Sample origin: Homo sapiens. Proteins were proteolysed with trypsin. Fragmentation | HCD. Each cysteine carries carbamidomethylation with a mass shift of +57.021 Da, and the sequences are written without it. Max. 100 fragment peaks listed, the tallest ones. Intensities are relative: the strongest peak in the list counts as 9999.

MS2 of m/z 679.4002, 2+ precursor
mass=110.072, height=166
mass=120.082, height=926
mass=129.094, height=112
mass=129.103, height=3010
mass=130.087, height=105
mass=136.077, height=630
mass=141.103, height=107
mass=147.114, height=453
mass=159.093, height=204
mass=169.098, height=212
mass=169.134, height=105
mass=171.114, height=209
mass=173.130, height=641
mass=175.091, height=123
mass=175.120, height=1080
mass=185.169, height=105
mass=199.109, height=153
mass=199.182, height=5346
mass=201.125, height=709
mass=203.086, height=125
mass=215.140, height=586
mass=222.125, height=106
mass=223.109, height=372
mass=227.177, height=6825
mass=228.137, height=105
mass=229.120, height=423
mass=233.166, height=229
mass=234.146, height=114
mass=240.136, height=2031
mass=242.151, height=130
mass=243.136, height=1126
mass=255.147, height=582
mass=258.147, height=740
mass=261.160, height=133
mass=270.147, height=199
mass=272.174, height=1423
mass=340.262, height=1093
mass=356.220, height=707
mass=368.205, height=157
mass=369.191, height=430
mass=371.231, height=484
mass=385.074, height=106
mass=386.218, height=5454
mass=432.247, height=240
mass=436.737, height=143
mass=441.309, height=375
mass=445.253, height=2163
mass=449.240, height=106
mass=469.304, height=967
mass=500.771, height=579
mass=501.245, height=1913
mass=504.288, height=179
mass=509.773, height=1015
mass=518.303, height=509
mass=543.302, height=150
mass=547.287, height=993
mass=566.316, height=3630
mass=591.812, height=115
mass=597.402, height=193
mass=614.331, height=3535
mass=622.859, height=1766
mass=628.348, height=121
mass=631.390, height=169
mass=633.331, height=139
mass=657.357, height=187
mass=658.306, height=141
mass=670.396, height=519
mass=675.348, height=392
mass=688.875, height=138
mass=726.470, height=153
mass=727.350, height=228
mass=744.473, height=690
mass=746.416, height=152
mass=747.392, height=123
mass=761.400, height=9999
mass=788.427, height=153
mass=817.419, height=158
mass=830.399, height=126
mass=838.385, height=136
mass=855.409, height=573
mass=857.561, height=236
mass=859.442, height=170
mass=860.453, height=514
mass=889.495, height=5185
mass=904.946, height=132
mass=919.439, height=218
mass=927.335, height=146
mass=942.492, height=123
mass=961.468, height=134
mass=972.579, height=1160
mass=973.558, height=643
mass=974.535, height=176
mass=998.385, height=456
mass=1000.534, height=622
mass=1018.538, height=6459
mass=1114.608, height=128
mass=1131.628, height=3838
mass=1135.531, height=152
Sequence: LLIEKFIDNPR (firm, 99%)
PTMs: none; Elemental formula: C63H104N16O17; Calculated monoisotopic mass: 1356.7765 Da; Precursor error: +6.9 ppm; Share of listed intensity explained: 83%; Backbone bonds with an ion: 10 of 10; Protein match: Propionyl-CoA carboxylase alpha chain, mitochondrial (PCCA, P05165); Order not shown by the fragments: none
Fragment annotation: 761.400 = y6, 227.177 = b2, 1018.538 = y8, 386.218 = y3, 199.182 = a2, 889.495 = y7, 1131.628 = y9, 566.316 = y9(2+), 614.331 = y5, 445.253 = y7(2+), 240.136 = internal EK-H2O, 501.245 = y4, 622.859 = y10(2+), 272.174 = y2, 972.579 = b8, 243.136 = internal IE, 340.262 = b3, 175.120 = y1, 509.773 = y8(2+), 469.304 = b4, 120.082 = imm(F), 258.147 = internal EK, 201.125 = internal ID-CO, 356.220 = internal LIE, 744.473 = b6, 1000.534 = y8-H2O, 215.140 = internal IE-CO, 255.147 = y2-NH3, 500.771 = y8-H2O(2+), 670.396 = prec-H2O(2+), 518.303 = internal IEKF, 371.231 = internal IEK, 369.191 = y3-NH3, 229.120 = internal ID, 441.309 = a4, 857.561 = b7, 233.166 = internal FI-CO, 597.402 = b5, 504.288 = internal KFID, 368.205 = y3-H2O, 436.737 = y7-NH3(2+), 261.160 = internal FI, 1114.608 = y9-NH3